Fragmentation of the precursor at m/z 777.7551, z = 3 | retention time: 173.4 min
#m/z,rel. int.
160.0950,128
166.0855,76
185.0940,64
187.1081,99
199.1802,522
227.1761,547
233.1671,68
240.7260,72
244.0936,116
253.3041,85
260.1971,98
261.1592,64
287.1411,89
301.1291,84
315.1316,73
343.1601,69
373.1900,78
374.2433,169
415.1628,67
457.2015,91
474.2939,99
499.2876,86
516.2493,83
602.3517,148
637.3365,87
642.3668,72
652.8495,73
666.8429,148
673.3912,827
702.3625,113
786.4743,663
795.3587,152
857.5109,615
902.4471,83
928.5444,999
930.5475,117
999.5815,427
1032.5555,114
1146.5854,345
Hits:
* ILFAGGTAGMLNWAAAIAQDVLK | 99%
Molecular formula: C107H171N27O29S
Calculated mass: 2330.2457 Da
Mass error: -0.9 ppm
Intensity explained: 80%
Bonds covered: 12 of 22
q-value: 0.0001
Source protein: Mitochondrial carnitine/acylcarnitine carrier protein (NEMVEDRAFT_v1g242628, A7S3K4)
Residues: 229-251
Residues the ladder does not order: A4-L11, D20-V21, L22-K23
Fragment assignments:
260.1971  y2 +LK
474.2939  y4 +DV
602.3517  y5 +Q
673.3912  y6 +A
786.4743  y7 +I
857.5109  y8 +A
928.5444  y9 +A
999.5815  y10 +A
702.3625  y21^3+
227.1761  b2 +IL
374.2433  b3 +F
1032.5555  b11
1146.5854  b12 +N
642.3668  b7-H2O
199.1802  a2
233.1671  int. LF-CO
244.0936  int. QD
261.1592  int. LF
301.1291  int. NW
315.1316  int. AQD
343.1601  int. QDV
373.1900  int. AGML

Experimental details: The sample was obtained from Nematostella vectensis. Proteins were cut into peptides with trypsin. Setup: Q Exactive, HCD.